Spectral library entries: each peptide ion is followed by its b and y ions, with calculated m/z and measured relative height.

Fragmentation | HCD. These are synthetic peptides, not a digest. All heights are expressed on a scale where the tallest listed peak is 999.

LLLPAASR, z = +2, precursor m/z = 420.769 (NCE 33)
175.119	130	y1
227.175	390	b2
251.143	260	y5^2
333.188	60	y3
404.225	140	y4
501.278	999	y5
614.362	320	y6
727.446	60	y7

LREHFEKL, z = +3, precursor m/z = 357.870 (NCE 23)
132.102	70	y1
260.197	70	y2
268.651	200	b4^2
270.192	20	b2
337.187	30	y5^2
342.185	50	b5^2
389.239	40	y3
399.235	30	b3
406.706	170	b6^2
470.754	150	b7^2
479.759	999	y7^2
536.308	290	y4
683.362	60	b5
812.405	140	b6

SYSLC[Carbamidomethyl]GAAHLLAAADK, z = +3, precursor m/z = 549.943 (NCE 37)
147.113	789	y1
251.103	929	b2
262.140	999	y2
333.177	609	y3
338.135	310	b3
404.214	430	y4
419.743	380	y8^2
455.261	190	y9^2
475.251	599	y5
519.291	450	y11^2
588.335	749	y6
599.306	959	y12^2
655.848	170	y13^2
699.364	370	y14^2
701.419	639	y7
838.478	749	y8
909.515	440	y9
1037.574	470	y11
1197.604	330	y12

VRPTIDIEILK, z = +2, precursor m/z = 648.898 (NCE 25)
147.113	628	y1
256.177	448	b2
260.197	756	y2
373.281	410	y3
398.240	64	b7^2
454.277	26	b4
462.761	538	b8^2
502.324	64	y4
519.303	371	b9^2
521.313	77	y9^2
567.361	38	b5
575.845	77	b10^2
615.408	666	y5
682.388	884	b6
730.435	38	y6
795.472	128	b7
924.515	999	b8
1037.599	999	b9
1041.619	551	y9
1150.683	679	b10

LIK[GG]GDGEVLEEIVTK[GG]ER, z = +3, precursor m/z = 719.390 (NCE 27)
175.119	70	y1
227.175	90	b2
304.162	130	y2
324.177	30	y4^2
373.711	60	y5^2
414.217	30	b7^2
430.253	40	y6^2
463.751	70	b8^2
469.313	100	b3
494.775	30	y7^2
520.293	80	b9^2
546.299	260	y3
559.296	30	y8^2
584.814	150	b10^2
615.838	40	y9^2
641.362	50	b5
647.347	899	y4
649.335	270	b11^2
698.383	20	b6
705.877	40	b12^2
746.416	999	y5
755.412	20	b13^2
827.426	230	b7
844.429	50	y14^2
859.500	390	y6
926.494	500	b8
965.497	190	y15^2
988.542	370	y7
1039.578	160	b9
1117.585	290	y8
1168.621	100	b10
1230.669	80	y9
1297.663	200	b11
1410.747	40	b12

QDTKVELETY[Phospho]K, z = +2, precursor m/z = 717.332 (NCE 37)
147.113	280	y1
244.093	240	b2
345.140	110	b3
390.142	999	y2
491.190	899	y3
545.265	60	y8^2
595.789	130	y9^2
620.233	230	y4
653.302	50	y10^2
701.346	40	b6
733.317	430	y5
814.430	50	b7
862.359	420	y6
961.428	679	y7
1089.523	110	y8
1190.570	160	y9

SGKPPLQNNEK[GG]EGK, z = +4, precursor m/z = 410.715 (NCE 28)
145.061	160	b2
147.113	569	y1
204.134	999	y2
234.134	310	b5^2
273.156	370	b3
290.676	100	b6^2
333.177	779	y3
354.706	160	b7^2
370.208	659	b4
409.704	110	y6^2
411.727	110	b8^2
456.569	110	y11^3
466.725	150	y7^2
467.261	869	b5
468.749	100	b9^2
499.267	210	y12^3
533.270	140	b10^2
575.315	819	y4
580.345	679	b6
587.297	90	y9^2
635.823	80	y10^2
684.349	949	y11^2
704.357	230	y5
708.404	240	b7
818.400	140	y6
932.443	120	y7